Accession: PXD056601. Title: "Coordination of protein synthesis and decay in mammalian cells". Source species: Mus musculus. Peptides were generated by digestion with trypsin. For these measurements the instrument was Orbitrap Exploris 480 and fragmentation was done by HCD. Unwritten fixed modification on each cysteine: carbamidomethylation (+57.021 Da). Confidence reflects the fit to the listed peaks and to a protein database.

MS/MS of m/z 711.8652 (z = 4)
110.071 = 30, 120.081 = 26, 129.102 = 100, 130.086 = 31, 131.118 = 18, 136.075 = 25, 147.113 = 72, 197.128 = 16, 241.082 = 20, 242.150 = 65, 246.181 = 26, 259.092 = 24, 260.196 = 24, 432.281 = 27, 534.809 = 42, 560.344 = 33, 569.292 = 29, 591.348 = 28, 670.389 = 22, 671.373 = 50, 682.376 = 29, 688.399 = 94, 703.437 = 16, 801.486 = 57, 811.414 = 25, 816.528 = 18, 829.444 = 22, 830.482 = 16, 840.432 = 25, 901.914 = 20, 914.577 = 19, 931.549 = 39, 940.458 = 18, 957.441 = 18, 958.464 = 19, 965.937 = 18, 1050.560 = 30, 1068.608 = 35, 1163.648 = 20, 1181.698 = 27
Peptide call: ESLKELEEEEAEKEEQLLQQSVVK
How sure: 90%
Chemical formula: C121H202N30O48
Theoretical neutral mass: 2843.4288 Da
Bond coverage: 10 of 23
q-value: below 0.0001
From protein: Phosducin-like protein 3 (Pdcl3, Q8BVF2)
Protein positions: 24-47
Species: Mus musculus
Order taken from the database: E1-E7, E9-E15, S21-V22
Peak identities:
129.102	y1-H2O
688.399	y6
147.113	y1
242.150	internal QL
801.486	y7
671.373	y6-NH3
560.344	y5
130.086	y1-NH3
682.376	b6-H2O
569.292	b5-H2O
432.281	y4
246.181	y2
811.414	b7-H2O
259.092	internal EE
670.389	y6-H2O
829.444	b7
241.082	internal EE-H2O
901.914	b15^2+
914.577	y8
958.464	b8
940.458	b8-H2O
957.441	b16-NH3^2+
965.937	b16^2+